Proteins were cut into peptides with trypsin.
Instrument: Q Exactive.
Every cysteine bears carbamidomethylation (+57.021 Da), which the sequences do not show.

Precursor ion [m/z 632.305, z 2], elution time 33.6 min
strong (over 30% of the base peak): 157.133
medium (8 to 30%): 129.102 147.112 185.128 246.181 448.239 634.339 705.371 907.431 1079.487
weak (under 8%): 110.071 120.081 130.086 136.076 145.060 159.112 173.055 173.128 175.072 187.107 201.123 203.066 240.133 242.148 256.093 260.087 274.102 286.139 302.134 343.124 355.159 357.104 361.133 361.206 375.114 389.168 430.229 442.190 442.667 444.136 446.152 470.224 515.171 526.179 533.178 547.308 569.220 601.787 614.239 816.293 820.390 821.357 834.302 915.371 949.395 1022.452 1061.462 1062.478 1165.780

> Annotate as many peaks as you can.
147.11 → y(1)
246.18 → y(2)
361.21 → y(3)
448.24 → y(4)
547.31 → y(5)
634.34 → y(6)
705.37 → y(7)
907.43 → y(9)
1022.45 → y(10)
1079.49 → y(11)
185.13 → b(2)
242.15 → b(3)
129.10 → y(1)-H2O
130.09 → y(1)-NH3
430.23 → y(4)-H2O
1061.46 → y(11)-H2O
157.13 → a(2)
145.06 → internal GD-CO
159.11 → internal SV-CO
173.06 → internal GD
175.07 → internal DS-CO
187.11 → internal SV
203.07 → internal DS
256.09 → internal SDA-H2O
260.09 → internal GDS
274.10 → internal SDA
286.14 → internal IGD
302.13 → internal VSD
361.13 → internal SDAS
375.11 → internal GDSD
389.17 → internal SVSD

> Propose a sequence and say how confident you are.
AIGDSDASVSDVK
Match probability: 99%

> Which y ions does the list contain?
y1, y2, y3, y4, y5, y6, y7, y9, y10 and y11.

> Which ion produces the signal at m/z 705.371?
The m/z 705.371 peak is y(7), meaning the last 7 residues (ASVSDVK), charge 1+.

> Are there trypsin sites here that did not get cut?
No site was missed.